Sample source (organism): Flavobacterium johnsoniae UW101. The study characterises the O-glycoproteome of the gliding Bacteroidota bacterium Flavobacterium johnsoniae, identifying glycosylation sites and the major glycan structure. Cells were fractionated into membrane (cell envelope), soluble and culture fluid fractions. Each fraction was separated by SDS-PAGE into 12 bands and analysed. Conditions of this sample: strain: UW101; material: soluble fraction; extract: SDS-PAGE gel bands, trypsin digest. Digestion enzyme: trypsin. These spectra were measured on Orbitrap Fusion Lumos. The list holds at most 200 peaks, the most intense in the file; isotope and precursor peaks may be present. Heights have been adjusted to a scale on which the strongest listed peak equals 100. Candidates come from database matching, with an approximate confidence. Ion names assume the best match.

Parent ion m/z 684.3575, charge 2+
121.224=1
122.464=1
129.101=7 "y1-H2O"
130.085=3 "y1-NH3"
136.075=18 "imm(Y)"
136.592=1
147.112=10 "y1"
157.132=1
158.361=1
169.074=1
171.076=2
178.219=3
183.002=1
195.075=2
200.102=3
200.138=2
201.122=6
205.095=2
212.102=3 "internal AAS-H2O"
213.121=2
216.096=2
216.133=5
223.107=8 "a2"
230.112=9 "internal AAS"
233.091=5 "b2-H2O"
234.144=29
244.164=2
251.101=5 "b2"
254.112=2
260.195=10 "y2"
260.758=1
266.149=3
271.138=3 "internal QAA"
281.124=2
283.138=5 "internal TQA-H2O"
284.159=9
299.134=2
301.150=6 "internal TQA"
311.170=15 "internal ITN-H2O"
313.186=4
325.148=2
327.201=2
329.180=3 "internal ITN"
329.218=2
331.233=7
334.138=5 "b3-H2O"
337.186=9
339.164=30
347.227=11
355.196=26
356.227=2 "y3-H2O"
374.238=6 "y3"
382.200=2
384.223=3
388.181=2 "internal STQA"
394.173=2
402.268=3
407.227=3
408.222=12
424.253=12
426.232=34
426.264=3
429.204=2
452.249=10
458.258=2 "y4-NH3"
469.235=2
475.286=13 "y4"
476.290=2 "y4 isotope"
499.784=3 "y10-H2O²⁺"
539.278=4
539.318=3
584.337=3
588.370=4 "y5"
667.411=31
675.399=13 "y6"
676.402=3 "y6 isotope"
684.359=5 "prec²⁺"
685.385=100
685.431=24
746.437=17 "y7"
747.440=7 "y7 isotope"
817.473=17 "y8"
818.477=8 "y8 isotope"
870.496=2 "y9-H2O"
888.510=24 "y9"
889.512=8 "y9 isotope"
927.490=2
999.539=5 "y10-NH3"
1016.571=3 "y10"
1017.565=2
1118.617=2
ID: YSTQAAASITNIK
ID confidence: almost certain
Calculated mass: 1366.7092 Da
Mass error: -6.4 ppm
Matched intensity: 37%
Cleavages seen: 11 of 12
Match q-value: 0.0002
From protein: Tetratricopeptide TPR_2 repeat protein (Fjoh_2585, A5FGQ1)
Residues: 106-118
Protein's organism: Flavobacterium johnsoniae
Measured neutral mass: 1366.700 Da
Stretches of unproven order: Y1-S2